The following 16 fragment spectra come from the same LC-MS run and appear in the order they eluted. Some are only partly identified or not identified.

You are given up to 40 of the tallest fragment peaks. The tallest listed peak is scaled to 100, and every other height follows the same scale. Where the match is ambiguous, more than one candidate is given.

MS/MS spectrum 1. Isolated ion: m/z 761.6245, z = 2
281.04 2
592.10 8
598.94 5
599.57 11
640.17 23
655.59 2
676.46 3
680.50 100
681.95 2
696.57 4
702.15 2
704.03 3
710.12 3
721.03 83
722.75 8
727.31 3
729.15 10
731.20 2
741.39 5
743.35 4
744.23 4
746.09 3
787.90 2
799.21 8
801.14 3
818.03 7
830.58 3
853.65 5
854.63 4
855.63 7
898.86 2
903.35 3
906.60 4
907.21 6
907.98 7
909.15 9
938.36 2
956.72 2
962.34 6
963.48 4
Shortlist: unknown

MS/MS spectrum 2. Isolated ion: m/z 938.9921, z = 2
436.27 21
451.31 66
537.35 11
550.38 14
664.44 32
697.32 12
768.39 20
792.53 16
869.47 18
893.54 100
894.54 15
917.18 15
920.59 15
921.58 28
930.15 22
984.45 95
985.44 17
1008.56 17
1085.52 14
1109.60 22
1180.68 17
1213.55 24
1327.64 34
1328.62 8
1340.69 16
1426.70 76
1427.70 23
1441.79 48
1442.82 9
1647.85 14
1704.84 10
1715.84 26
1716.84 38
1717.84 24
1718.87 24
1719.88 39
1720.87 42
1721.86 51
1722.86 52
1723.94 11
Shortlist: unidentified

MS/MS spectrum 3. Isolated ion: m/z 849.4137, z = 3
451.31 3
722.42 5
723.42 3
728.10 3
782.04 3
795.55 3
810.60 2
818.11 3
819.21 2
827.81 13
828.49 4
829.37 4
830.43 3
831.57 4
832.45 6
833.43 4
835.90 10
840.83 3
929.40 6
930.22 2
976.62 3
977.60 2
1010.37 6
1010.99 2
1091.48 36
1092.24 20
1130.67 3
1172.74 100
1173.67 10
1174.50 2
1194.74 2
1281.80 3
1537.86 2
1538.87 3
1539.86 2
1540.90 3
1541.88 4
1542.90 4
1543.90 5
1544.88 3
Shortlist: no confident match

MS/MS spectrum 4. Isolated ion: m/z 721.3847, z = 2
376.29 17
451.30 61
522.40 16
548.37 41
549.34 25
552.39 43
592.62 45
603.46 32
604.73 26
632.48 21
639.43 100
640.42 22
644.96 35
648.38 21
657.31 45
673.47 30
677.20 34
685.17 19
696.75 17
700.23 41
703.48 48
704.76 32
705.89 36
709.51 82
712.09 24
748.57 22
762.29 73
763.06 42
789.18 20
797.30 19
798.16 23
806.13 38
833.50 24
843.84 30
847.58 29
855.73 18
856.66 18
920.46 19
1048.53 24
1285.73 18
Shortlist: no peptide assigned

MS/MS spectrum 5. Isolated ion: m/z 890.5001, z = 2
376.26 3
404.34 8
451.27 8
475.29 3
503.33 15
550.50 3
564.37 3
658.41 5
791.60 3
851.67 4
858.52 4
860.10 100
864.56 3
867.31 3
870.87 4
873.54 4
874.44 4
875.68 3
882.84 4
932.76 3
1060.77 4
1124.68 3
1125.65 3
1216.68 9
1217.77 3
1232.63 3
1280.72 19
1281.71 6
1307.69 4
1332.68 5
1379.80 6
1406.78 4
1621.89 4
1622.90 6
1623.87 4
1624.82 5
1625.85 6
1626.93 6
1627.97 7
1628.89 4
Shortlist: none found

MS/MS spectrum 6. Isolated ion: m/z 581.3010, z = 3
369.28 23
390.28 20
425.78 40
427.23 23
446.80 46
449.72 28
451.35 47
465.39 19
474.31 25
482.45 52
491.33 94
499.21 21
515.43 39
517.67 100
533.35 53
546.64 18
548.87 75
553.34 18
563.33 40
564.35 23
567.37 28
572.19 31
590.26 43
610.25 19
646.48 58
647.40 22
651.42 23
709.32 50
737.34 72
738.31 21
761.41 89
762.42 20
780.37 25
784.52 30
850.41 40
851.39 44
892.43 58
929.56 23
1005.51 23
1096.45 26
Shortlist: unknown

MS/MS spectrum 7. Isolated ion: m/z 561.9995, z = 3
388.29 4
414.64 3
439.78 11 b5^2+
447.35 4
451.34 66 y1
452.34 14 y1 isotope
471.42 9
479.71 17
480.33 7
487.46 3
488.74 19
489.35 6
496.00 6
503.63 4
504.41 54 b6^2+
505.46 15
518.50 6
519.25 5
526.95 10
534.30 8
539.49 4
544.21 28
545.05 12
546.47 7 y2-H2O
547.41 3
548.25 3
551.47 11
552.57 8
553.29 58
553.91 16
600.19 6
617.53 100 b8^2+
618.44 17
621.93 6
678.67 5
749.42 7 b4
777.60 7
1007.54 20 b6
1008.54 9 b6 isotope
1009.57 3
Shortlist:
  (tmtpro)-EALMEEILK(tmtpro) [0.98]
Matched intensity: 48%

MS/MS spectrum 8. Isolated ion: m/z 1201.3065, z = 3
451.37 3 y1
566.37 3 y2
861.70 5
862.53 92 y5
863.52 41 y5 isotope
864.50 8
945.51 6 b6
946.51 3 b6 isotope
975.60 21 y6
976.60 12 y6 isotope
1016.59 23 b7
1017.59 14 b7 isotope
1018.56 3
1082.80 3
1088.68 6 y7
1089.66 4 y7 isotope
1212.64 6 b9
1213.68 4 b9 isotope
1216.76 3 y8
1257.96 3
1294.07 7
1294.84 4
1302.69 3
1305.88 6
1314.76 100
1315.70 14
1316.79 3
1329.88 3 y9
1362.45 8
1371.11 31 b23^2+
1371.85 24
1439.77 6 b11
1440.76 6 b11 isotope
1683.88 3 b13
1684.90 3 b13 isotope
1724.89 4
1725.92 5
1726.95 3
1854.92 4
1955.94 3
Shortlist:
  (tmtpro)-SPQAQEAPVNIDEGLTGC(cam)TIQLLPAQDK(tmtpro) [0.90]
Matched intensity: 58% | From protein: Microtubule-associated protein 1A (MAP1A, P78559)

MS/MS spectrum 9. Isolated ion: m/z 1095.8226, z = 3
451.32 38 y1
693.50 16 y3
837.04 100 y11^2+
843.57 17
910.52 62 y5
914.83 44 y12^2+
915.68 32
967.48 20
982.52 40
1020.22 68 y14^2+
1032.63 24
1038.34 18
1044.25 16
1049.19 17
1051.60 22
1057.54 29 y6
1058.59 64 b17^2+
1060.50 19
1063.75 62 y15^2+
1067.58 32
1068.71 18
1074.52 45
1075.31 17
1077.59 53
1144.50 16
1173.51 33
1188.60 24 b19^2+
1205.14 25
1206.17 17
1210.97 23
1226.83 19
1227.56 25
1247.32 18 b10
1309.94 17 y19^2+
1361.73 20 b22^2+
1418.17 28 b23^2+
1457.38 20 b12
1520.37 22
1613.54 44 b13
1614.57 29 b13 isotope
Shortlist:
  (ac)-M(ox)EDSM(ox)DMDMSPLRPQNYLFGC(cam)ELK(tmtpro) [0.25]
  (ac)-MEDSM(ox)DM(ox)DMSPLRPQNYLFGC(cam)ELK(tmtpro) [0.20]
  (ac)-MEDSM(ox)DMDM(ox)SPLRPQNYLFGC(cam)ELK(tmtpro) [0.15]
  (ac)-MEDSMDM(ox)DM(ox)SPLRPQNYLFGC(cam)ELK(tmtpro) [0.15]
The site of the modification is ambiguous.

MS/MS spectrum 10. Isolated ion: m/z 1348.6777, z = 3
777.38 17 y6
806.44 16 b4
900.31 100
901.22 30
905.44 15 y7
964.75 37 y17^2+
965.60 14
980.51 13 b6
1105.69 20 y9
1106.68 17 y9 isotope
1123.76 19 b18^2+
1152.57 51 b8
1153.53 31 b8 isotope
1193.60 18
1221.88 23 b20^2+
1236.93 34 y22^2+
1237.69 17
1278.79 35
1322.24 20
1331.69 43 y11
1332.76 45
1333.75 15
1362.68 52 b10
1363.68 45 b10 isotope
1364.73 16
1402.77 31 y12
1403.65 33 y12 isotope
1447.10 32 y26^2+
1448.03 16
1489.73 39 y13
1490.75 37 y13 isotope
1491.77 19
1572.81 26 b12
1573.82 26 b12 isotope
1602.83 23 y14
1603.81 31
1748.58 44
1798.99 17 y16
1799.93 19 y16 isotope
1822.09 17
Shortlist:
  (tmtpro)-QMLESSGDPLPLSDQDVEPVLSAPESLQNLFNNR [0.90]
Matched intensity: 62% | From protein: Protein virilizer homolog (VIRMA, Q69YN4)

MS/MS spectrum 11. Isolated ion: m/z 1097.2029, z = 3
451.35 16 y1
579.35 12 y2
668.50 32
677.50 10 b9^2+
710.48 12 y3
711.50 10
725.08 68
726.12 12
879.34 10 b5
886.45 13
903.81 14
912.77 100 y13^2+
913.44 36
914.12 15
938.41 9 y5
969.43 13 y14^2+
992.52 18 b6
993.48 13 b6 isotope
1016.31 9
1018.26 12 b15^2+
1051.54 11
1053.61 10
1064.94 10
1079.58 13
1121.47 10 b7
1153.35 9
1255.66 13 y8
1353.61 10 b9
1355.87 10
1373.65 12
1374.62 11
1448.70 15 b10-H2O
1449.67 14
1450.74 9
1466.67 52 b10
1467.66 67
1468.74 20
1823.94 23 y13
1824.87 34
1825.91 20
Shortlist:
  (tmtpro)-DESNEIEMTIPGLDWGMEEVMQK(tmtpro) [0.90]
Matched intensity: 43% | From protein: pre-mRNA 3' end processing protein WDR33 (WDR33, Q9C0J8)

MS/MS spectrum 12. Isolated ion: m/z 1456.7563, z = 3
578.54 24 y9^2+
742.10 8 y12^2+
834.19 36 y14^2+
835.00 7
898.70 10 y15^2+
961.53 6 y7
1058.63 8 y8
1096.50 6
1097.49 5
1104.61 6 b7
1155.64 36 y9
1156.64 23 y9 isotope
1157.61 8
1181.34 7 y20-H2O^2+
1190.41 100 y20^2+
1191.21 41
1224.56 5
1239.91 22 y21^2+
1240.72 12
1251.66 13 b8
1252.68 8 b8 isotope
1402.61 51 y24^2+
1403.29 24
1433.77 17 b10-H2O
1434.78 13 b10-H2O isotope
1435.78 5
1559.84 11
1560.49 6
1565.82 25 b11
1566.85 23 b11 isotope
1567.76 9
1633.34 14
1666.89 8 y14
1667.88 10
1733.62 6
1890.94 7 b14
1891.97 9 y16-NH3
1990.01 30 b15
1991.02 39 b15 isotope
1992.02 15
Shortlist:
  (tmtpro)-EIDLESIFSLNPDLVPDEEIEPSPETPPPPASSAK(tmtpro) [0.90]
Matched intensity: 74% | From protein: Kinesin-like protein KIF2A (KIF2A, O00139)

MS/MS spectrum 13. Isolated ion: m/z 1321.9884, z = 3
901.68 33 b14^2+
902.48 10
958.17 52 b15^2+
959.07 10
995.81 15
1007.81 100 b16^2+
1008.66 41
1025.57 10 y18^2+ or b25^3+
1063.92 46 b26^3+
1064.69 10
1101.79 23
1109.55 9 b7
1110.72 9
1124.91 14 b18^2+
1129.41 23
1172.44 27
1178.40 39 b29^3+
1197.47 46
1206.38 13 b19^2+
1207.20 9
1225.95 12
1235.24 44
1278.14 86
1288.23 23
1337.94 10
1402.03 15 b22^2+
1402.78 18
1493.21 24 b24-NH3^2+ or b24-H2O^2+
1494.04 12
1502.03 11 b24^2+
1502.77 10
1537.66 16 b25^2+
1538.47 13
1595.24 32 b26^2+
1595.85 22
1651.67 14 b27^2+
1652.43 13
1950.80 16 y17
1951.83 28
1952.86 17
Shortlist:
  (tmtpro)-LEEAQAYLAAGQHDLVPHYYVESIADLTEGLED [0.90]
Matched intensity: 46%

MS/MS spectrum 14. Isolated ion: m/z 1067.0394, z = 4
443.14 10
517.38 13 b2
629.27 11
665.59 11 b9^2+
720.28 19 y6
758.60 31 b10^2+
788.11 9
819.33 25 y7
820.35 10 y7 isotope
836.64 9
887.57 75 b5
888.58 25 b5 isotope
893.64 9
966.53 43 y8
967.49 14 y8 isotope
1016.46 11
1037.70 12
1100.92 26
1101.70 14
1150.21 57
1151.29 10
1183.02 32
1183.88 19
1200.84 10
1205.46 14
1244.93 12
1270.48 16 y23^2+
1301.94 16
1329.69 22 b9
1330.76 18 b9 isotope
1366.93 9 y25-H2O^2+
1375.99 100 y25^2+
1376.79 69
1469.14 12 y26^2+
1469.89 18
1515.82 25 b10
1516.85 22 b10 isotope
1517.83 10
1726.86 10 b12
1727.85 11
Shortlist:
  (tmtpro)-VLPC(cam)IPSEEWPNPPTLQEAGLSHTEVLFVQDLTDE [0.90]
Matched intensity: 56% | From protein: FAS-associated factor 2 (FAF2, Q96CS3)

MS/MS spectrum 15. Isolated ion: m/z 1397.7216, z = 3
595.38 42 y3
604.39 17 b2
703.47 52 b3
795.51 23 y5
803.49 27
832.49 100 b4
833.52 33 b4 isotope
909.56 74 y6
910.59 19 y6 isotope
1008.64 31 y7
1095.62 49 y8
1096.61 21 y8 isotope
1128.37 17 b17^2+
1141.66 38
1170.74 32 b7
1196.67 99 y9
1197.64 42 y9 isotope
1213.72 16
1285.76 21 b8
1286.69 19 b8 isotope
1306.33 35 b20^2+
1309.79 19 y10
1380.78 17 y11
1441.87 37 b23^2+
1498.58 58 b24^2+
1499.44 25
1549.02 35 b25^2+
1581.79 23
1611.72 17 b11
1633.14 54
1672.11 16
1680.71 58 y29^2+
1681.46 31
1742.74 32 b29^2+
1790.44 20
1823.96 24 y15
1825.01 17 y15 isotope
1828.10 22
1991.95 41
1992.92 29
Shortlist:
  (tmtpro)-WLVEPQIDDPNSNLEEAINEAEAITSVNSLGSK(tmtpro) [0.90]
Matched intensity: 75% | From protein: Endonuclease domain-containing 1 protein (ENDOD1, O94919)

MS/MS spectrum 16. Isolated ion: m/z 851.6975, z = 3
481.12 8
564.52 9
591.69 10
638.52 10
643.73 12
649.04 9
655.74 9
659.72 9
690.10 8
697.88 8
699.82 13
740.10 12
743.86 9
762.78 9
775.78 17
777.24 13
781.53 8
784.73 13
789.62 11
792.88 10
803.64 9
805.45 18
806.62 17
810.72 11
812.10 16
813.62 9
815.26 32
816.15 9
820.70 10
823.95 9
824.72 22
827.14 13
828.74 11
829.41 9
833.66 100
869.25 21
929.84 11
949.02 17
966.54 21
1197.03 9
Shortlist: unidentified

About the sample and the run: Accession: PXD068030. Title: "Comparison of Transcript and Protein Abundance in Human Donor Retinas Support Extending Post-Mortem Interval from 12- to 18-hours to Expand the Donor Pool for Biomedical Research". The sample originates from Homo sapiens. Sample details: material: retina (macular punch inferior to fovea); mixed in multiplex: post-mortem interval 12 h and 18 h, 7 donors; fraction: high pH fraction 26% acetonitrile. Digested with trypsin. How were the spectra acquired? On Orbitrap Eclipse, using CID. Fragment masses are of low resolution, good to about 0.5 m/z.